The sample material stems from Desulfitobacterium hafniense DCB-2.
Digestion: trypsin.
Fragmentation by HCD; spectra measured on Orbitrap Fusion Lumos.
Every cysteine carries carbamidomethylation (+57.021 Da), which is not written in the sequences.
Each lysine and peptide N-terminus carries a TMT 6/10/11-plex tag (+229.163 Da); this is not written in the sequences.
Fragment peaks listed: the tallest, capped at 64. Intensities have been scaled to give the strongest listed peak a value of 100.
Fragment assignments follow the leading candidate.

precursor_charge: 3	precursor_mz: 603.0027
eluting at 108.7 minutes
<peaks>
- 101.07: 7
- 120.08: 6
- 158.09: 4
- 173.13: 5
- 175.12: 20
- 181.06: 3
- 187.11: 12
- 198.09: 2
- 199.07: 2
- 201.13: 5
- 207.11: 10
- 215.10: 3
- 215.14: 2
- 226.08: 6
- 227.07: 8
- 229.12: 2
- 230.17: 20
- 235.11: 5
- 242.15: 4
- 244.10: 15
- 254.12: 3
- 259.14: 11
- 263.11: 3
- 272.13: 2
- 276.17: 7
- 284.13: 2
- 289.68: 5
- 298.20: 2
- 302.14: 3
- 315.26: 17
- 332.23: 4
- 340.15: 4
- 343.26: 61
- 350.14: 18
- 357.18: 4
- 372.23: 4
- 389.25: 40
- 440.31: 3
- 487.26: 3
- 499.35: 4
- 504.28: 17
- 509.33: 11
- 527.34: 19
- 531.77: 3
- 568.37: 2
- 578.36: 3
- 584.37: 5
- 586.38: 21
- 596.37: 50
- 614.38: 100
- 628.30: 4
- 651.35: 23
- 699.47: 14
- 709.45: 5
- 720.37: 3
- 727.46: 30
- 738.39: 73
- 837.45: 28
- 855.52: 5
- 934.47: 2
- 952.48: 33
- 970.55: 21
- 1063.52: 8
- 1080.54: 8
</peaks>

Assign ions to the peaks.
175.12 is y1 +R, 276.17 is y2 +T, 389.25 is y3 +L, 504.28 is y4 +D, 651.35 is y5 +F, 738.39 is y6 +S, 837.45 is y7 +V, 952.48 is y8 +D, 1080.54 is y9 +Q, 343.26 is b1 +L, 440.31 is b2 +P, 527.34 is b3 +S, 614.38 is b4 +S, 727.46 is b5 +L, 855.52 is b6 +Q, 970.55 is b7 +D, 158.09 is y1-NH3, 259.14 is y2-NH3, 372.23 is y3-NH3, 487.26 is y4-NH3, 720.37 is y6-H2O, 934.47 is y8-H2O, 1063.52 is y9-NH3, 531.77 is y9-H2O++, 509.33 is b3-H2O, 596.37 is b4-H2O, 709.45 is b5-H2O, 315.26 is a1, 499.35 is a3, 586.38 is a4, 699.47 is a5, 173.13 is int. SL-CO, 187.11 is int. VS, 201.13 is int. SL, 207.11 is int. SF-CO, 215.10 is int. DV, 215.14 is int. LT, 229.12 is int. DL, 235.11 is int. SF, 242.15 is int. LQ, 244.10 is int. QD, 254.12 is int. PSS-H2O, 263.11 is int. FD, 272.13 is int. PSS, 284.13 is int. DVS-H2O, 302.14 is int. DVS, 350.14 is int. SFD, 357.18 is int. LQD, 628.30 is int. PSSLQD, 101.07 is imm(Q), 120.08 is imm(F), 230.17 is cleaved tag

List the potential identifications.
LPSSLQDVSFDLTR (0.99)